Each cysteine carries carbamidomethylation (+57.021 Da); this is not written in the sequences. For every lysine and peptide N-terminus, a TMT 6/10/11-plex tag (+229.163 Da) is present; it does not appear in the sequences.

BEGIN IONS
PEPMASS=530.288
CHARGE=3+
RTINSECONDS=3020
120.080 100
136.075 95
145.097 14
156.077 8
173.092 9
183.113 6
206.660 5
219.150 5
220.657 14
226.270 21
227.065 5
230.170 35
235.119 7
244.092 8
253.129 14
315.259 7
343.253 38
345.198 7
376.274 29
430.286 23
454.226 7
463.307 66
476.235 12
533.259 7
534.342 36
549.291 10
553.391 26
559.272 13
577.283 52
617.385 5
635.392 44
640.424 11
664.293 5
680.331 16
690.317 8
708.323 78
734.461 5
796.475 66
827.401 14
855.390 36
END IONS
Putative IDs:
- DMTMFVTASK [99%]
Calculated monoisotopic mass: 1587.8406 Da
Matched intensity: 61%
Bonds covered: 9 of 9
Taxon: Homo sapiens
Precursor neutral mass: 1587.842 Da
Order not fixed by the main ion series: none
What each peak is: 376.274 y1 | 463.307 y2 | 534.342 y3 | 635.392 y4 | 734.461 y5 | 345.198 b1 | 476.235 b2 | 577.283 b3 | 708.323 b4 | 855.390 b5 | 617.385 y4-H2O | 559.272 b3-H2O | 690.317 b4-H2O | 549.291 a3 | 680.331 a4 | 827.401 a5 | 145.097 internal-TA-CO | 173.092 internal-TA | 120.080 imm. F | 230.170 tag ion

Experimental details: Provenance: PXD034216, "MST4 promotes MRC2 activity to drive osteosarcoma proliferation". The material is from Homo sapiens. The sample: strain: SaOS-2; material: osteosarcoma cells; tmt mix: MST4 overexpression and empty vector control, three replicates each. The protein sample was treated with trypsin for digestion. Run on Orbitrap Fusion, fragmented with HCD.